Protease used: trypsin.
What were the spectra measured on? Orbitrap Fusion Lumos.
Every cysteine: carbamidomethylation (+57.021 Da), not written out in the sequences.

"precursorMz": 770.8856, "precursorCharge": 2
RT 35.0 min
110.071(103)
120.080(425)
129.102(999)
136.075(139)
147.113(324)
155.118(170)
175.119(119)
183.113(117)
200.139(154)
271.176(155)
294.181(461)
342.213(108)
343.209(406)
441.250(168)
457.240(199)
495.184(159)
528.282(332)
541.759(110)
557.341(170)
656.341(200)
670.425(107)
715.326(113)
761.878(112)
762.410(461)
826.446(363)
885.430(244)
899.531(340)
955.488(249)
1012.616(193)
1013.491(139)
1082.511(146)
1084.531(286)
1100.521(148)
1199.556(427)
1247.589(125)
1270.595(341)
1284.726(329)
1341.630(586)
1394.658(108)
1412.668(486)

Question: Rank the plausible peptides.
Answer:
  KAAADEEGLQSFFK (0.99)

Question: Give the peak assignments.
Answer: 147.113 [y1 +K], 294.181 [y2 +F], 441.250 [y3 +F], 528.282 [y4 +S], 656.341 [y5 +Q], 826.446 [y7 +GL], 955.488 [y8 +E], 1084.531 [y9 +E], 1199.556 [y10 +D], 1270.595 [y11 +A], 1341.630 [y12 +A], 1412.668 [y13 +A], 200.139 [b2 +KA], 271.176 [b3 +A], 342.213 [b4 +A], 457.240 [b5 +D], 715.326 [b7 +EE], 885.430 [b9 +GL], 1013.491 [b10 +Q], 1100.521 [b11 +S], 1247.589 [b12 +F], 1394.658 [b13 +F], 129.102 [y1-H2O], 183.113 [b2-NH3], 1082.511 [b11-H2O], 541.759 [b11-H2O 2+], 761.878 [precursor-H2O 2+], 120.080 [immonium F]

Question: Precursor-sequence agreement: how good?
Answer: Theory gives m/z 770.8857; the error is then -0.2 ppm.

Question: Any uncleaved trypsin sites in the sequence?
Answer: After K1; 1 in total.

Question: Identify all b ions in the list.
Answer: b2, b3, b4, b5, b7, b9, b10, b11, b12 and b13.

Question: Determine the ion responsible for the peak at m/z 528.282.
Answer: What appears at m/z 528.282 is y4, namely the last 4 residues (SFFK), charge 1+.